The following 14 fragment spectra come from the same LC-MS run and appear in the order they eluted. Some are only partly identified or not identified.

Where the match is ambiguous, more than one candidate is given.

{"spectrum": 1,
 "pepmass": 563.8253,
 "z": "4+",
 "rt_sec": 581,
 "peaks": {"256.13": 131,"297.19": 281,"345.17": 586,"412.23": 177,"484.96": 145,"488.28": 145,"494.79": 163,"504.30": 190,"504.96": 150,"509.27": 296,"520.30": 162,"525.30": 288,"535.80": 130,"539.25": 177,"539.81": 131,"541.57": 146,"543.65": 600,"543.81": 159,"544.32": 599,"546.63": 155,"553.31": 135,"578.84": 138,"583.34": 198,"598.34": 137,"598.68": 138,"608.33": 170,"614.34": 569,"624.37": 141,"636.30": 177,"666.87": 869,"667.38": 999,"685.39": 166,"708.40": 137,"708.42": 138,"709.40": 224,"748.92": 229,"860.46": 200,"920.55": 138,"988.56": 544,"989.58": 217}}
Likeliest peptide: VLAKPDPAKPAQARPAPAKPASA
How sure: 60%
Also possible: n/a
Observed mass: 2251.272 Da
Ions assigned: y4 at 345.17, y6 at 544.32, y14²⁺ at 666.87, y17³⁺ at 543.65, y19³⁺ at 614.34, b6 at 624.37, b9 at 920.55, int. PAS at 256.13, int. AKP at 297.19, y14²⁺ 13C at 667.38

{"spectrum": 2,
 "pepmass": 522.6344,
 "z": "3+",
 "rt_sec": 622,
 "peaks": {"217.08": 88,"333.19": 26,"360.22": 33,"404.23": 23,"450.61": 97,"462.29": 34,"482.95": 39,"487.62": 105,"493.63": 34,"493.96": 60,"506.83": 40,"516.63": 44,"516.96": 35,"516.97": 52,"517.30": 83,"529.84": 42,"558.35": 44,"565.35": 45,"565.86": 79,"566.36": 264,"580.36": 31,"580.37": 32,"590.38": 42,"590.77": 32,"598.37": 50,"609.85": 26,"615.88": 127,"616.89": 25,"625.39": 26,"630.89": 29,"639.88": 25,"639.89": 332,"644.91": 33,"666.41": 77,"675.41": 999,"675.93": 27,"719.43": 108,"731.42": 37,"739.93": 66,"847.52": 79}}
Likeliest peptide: SEAFGKVKEKLKTT
How sure: 99%
Also possible: n/a
Molecular formula: C70H120N18O22 | Observed mass: 1564.881 Da
Ions assigned: y4 at 462.29, y5 at 590.38, y6 at 719.43, y6²⁺ at 360.22, y7 at 847.52, y10²⁺ at 566.36, y11²⁺ at 639.89, y12²⁺ at 675.41, y12³⁺ at 450.61, y13²⁺ at 739.93, y13³⁺ at 493.63, b2 at 217.08, y11-H2O²⁺ at 630.89, y12-H2O²⁺ at 666.41, y13-NH3²⁺ at 731.42, parent-H2O³⁺ at 516.63, parent-NH3³⁺ at 516.96, int. AFGK at 404.23, y13³⁺ 13C at 493.96, parent-H2O³⁺ 13C at 516.97

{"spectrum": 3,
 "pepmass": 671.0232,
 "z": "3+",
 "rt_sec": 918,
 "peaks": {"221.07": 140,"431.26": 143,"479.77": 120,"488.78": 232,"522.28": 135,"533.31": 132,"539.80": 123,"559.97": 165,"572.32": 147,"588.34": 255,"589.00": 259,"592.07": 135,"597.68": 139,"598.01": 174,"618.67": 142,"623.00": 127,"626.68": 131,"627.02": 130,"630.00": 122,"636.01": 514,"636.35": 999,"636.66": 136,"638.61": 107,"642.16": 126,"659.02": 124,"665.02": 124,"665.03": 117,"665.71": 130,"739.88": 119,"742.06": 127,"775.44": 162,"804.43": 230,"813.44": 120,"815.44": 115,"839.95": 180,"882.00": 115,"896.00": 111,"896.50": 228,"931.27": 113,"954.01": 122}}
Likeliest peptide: FEKKSLKDTTEKELLDS
How sure: 90%
Also possible: n/a
Molecular formula: C88H147N21O32 | Observed mass: 2010.048 Da
Ions assigned: y2 at 221.07, y13²⁺ at 739.88, b4 at 533.31, b7²⁺ at 431.26, b8²⁺ at 488.78, b15²⁺ at 896.00, b8-H2O²⁺ at 479.77, parent-H2O³⁺ at 665.02, b15²⁺ 13C at 896.50

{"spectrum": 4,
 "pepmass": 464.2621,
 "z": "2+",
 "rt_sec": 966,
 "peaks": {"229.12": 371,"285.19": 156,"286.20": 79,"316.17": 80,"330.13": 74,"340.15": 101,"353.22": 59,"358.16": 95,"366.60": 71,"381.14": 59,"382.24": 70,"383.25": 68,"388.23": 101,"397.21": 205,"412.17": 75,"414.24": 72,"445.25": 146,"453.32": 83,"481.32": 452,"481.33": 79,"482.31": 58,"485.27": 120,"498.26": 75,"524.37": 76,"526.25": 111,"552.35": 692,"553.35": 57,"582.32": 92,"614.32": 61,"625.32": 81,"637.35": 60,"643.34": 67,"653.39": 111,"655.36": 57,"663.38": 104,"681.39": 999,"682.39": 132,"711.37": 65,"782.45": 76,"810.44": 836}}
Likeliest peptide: KGVPVAEEV
How sure: 99%
Also possible: n/a
Molecular formula: C41H70N10O14 | Observed mass: 926.510 Da
Ions assigned: y6 at 643.34, b3 at 285.19, b5 at 481.32, b6 at 552.35, b7 at 681.39, b8 at 810.44, y2-H2O at 229.12, y3-H2O at 358.16, y6-H2O at 625.32, b7-H2O at 663.38, b8-NH3²⁺ at 397.21, a5 at 453.32, a7 at 653.39, int. GVPV at 353.22, int. PVAEE at 526.25

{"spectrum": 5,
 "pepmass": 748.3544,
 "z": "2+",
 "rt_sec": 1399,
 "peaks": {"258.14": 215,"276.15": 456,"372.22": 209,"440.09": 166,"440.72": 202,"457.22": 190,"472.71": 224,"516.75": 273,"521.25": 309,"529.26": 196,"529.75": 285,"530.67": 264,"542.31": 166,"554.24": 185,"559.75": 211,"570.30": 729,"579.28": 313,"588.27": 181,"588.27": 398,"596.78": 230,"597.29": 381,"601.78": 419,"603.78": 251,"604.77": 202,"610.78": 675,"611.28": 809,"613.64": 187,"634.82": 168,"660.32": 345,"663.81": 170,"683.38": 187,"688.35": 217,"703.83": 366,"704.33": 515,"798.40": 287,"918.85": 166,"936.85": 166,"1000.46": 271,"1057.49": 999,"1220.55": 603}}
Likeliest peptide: GRQDILDDSGYVSA
How sure: 99%
Also possible: n/a
Molecular formula: C62H98N18O25 | Observed mass: 1494.694 Da
Ions assigned: y3 at 276.15, b4 at 457.22, b5 at 570.30, b6 at 683.38, b7 at 798.40, b9 at 1000.46, b10 at 1057.49, b11 at 1220.55, b11²⁺ at 610.78, b12²⁺ at 660.32, b13²⁺ at 703.83, y3-H2O at 258.14, b11-H2O²⁺ at 601.78, b11²⁺ 13C at 611.28, b13²⁺ 13C at 704.33

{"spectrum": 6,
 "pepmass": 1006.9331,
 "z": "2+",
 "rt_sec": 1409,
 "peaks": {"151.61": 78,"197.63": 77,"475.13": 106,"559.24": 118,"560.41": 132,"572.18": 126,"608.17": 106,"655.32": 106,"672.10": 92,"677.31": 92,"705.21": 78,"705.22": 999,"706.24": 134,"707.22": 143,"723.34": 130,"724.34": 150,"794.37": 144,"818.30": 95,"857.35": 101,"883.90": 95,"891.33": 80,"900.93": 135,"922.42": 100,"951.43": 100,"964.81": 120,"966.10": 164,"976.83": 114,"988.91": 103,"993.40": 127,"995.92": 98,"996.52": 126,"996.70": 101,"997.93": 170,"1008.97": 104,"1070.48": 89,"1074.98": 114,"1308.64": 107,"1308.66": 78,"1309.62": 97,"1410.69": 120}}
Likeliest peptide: EHDLEVAQTTALPDEDDD
How sure: 90%
Also possible: n/a
Molecular formula: C82H125N21O38 | Observed mass: 2011.852 Da
Ions assigned: y5 at 608.17, y6 at 705.22, y7 at 818.30, b6 at 723.34, b7 at 794.37, b8 at 922.42, b12 at 1308.64, y4-H2O at 475.13, parent-H2O²⁺ at 997.93, int. PDEDD at 572.18

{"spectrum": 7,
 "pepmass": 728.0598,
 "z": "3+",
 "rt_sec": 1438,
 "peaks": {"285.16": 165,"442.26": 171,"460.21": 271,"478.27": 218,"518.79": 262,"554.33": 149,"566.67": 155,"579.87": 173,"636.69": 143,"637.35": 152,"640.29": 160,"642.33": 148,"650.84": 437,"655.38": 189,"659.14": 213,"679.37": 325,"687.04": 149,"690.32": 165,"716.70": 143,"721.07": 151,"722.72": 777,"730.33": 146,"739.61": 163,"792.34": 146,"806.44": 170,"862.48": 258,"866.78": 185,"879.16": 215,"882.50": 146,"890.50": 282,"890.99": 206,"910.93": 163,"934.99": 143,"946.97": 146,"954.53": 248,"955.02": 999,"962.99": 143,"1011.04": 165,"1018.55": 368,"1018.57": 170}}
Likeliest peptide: (+42.01)-AKVAKDLNPGVQKMSLGQQQ
How sure: 90%
Also possible: n/a
Molecular formula: C93H160N28O30S | Observed mass: 2181.158 Da
Ions assigned: y4 at 460.21, y12²⁺ at 650.84, b6 at 655.38, b8 at 882.50, b10²⁺ at 518.79, b17²⁺ at 890.50, b18²⁺ at 954.53, b19²⁺ at 1018.55, y6-H2O at 642.33, b10-H2O at 1018.57, int. GVQ at 285.16

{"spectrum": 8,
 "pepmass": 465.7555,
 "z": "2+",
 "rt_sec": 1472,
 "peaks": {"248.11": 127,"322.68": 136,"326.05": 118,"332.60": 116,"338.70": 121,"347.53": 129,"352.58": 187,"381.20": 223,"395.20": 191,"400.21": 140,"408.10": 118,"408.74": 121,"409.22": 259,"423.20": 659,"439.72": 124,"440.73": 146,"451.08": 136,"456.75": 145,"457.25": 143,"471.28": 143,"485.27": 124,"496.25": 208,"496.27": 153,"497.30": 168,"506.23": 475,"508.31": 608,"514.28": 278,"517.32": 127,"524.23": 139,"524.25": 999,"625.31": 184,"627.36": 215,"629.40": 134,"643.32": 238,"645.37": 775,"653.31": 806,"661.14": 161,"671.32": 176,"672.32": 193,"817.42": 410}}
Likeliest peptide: DGLHTFKL
How sure: 99%
Also possible: n/a
Molecular formula: C43H67N11O12 | Observed mass: 929.496 Da
Ions assigned: y4 at 508.31, y5 at 645.37, b4 at 423.20, b5 at 524.25, b6 at 671.32, b7²⁺ at 400.21, y5-H2O at 627.36, b5-H2O at 506.23, b6-H2O at 653.31, a4 at 395.20, a5 at 496.25, a6 at 643.32, parent-H2O²⁺ at 456.75, parent-NH3²⁺ at 457.25, int. HTFK at 514.28

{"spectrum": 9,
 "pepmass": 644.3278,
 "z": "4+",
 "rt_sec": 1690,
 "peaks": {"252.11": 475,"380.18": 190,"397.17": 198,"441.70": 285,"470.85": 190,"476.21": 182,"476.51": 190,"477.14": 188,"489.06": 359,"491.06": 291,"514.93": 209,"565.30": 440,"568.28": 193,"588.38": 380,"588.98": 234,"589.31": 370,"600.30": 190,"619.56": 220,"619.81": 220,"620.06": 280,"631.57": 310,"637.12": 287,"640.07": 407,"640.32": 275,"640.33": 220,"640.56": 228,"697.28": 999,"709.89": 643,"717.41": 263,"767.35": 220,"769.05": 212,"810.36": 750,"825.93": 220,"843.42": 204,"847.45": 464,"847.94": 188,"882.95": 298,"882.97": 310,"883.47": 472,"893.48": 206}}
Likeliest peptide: NHQMEGLAFQMKKNAEELQTKV
How sure: 90%
Also possible: n/a
Molecular formula: C110H180N32O35S2 | Observed mass: 2573.282 Da
Ions assigned: y5 at 588.38, y6 at 717.41, y12²⁺ at 709.89, y14²⁺ at 847.45, y14³⁺ at 565.30, y15²⁺ at 882.97, y15³⁺ at 588.98, b2 at 252.11, b6 at 697.28, b7 at 810.36, b7-NH3²⁺ at 397.17, parent-NH3⁴⁺ at 640.07, parent-NH3⁴⁺ 13C at 640.32, y15²⁺ 13C at 883.47

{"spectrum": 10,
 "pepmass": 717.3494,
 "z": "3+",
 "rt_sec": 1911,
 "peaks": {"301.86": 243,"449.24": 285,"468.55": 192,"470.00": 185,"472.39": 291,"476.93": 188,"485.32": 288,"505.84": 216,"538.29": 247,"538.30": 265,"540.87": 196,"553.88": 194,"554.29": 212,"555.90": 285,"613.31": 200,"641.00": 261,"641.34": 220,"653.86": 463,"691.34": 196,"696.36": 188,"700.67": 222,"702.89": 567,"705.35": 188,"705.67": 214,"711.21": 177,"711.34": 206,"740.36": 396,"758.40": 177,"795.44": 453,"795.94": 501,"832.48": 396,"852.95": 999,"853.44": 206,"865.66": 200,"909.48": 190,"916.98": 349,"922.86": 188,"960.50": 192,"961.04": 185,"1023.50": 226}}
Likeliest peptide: DDSQDNAVLKGGPLSDSYRL
How sure: 90%
Also possible: n/a
Molecular formula: C90H144N26O35 | Observed mass: 2149.026 Da
Ions assigned: y4 at 538.29, y6 at 740.36, y7 at 853.44, y13²⁺ at 702.89, y15²⁺ at 795.44, y16²⁺ at 852.95, y17²⁺ at 916.98, y18²⁺ at 960.50, parent-H2O³⁺ at 711.34, y15²⁺ 13C at 795.94

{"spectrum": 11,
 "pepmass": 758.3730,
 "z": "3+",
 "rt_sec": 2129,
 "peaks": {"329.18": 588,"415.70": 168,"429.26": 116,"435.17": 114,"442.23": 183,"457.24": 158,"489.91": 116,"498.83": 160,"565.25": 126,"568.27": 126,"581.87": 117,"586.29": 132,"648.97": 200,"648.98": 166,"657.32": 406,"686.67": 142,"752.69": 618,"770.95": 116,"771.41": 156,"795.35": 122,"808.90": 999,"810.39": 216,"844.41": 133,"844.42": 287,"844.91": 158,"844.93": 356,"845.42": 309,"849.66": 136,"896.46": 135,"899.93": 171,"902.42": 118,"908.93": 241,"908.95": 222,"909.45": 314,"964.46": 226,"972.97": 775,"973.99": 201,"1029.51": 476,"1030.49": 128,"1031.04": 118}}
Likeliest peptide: SQLQEAPPEWKALTEMRQM
How sure: 90%
Also possible: n/a
Molecular formula: C98H157N27O31S2 | Observed mass: 2272.097 Da
Ions assigned: y4 at 565.25, y6 at 795.35, y13²⁺ at 808.90, y14²⁺ at 844.42, y15²⁺ at 908.95, y16²⁺ at 972.97, y16³⁺ at 648.98, y17²⁺ at 1029.51, b3 at 329.18, b4 at 457.24, b5 at 586.29, b6 at 657.32, y15-H2O²⁺ at 899.93, y16-NH3²⁺ at 964.46, b5-H2O at 568.27, parent-NH3³⁺ at 752.69, int. LQEA at 442.23, y14²⁺ 13C at 844.93, y15²⁺ 13C at 909.45

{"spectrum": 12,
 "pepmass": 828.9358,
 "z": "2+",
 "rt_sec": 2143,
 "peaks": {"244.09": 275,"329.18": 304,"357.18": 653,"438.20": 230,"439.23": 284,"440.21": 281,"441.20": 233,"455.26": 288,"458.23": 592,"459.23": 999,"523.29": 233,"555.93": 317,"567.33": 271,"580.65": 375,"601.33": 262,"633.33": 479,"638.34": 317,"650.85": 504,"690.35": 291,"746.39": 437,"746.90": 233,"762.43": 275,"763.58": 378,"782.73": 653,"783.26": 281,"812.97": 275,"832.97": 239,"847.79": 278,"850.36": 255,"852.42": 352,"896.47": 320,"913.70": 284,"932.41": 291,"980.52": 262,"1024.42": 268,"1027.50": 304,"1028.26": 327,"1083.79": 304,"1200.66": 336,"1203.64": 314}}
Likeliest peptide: DAGLTPNNLKPVAAEF
How sure: 90%
Also possible: n/a
Molecular formula: C74H117N19O24 | Observed mass: 1655.857 Da
Ions assigned: y6 at 633.33, y12²⁺ at 650.85, b3 at 244.09, b4 at 357.18, b5 at 458.23, b15²⁺ at 746.39, b5-H2O at 440.21, b12-NH3 at 1203.64, a4 at 329.18

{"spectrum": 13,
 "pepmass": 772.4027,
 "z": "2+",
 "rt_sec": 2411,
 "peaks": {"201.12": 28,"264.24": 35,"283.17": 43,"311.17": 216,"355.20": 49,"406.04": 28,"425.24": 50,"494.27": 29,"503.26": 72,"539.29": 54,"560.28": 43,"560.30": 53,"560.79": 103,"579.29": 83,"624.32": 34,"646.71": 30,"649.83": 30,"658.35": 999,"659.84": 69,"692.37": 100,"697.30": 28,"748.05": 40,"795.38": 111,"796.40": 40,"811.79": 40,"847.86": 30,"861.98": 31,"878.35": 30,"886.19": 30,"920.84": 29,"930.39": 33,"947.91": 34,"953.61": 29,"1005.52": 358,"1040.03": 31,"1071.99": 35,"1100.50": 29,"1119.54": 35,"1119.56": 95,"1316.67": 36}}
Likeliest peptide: DIPVNPLCIYRSPG
How sure: 90%
Also possible: n/a
Molecular formula: C69H110N18O20S | Observed mass: 1542.791 Da
Ions assigned: y5 at 579.29, y6 at 692.37, y7 at 795.38, y9 at 1005.52, y9²⁺ at 503.26, y10 at 1119.56, y10²⁺ at 560.28, y12²⁺ at 658.35, b4 at 425.24, b5 at 539.29, y12-NH3²⁺ at 649.83, a2 at 201.12, int. PVN at 311.17, int. PVNPLC at 624.32

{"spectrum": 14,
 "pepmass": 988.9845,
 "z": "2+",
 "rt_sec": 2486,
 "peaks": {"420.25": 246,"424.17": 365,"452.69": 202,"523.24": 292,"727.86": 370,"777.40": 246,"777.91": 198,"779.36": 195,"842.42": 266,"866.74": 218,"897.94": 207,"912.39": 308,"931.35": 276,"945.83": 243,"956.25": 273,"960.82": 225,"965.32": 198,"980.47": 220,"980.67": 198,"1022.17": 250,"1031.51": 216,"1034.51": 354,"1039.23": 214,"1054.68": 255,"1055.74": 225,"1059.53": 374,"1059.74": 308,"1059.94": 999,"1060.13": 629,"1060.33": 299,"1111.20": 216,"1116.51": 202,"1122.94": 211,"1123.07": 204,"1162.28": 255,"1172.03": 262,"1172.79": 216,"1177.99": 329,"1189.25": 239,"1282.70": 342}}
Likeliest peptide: SLEDLNRQLEQQVEEF
How sure: 60%
Also possible: n/a
Observed mass: 1975.954 Da
Ions assigned: y3 at 424.17, y4 at 523.24, y6 at 779.36, b12²⁺ at 727.86, b13²⁺ at 777.40, b15-NH3²⁺ at 897.94, parent-NH3²⁺ at 980.47

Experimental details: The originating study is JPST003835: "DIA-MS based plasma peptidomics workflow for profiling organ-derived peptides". The sample is from Mus musculus. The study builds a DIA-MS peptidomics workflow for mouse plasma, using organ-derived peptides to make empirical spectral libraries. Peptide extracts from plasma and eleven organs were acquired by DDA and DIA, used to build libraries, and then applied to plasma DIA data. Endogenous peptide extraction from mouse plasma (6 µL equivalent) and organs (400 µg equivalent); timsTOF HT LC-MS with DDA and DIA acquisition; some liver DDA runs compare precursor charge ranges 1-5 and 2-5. Sample details: material: plasma; extract: endogenous peptide extract. Digestion: none; peptides measured without protease treatment. Instrument | timsTOF HT.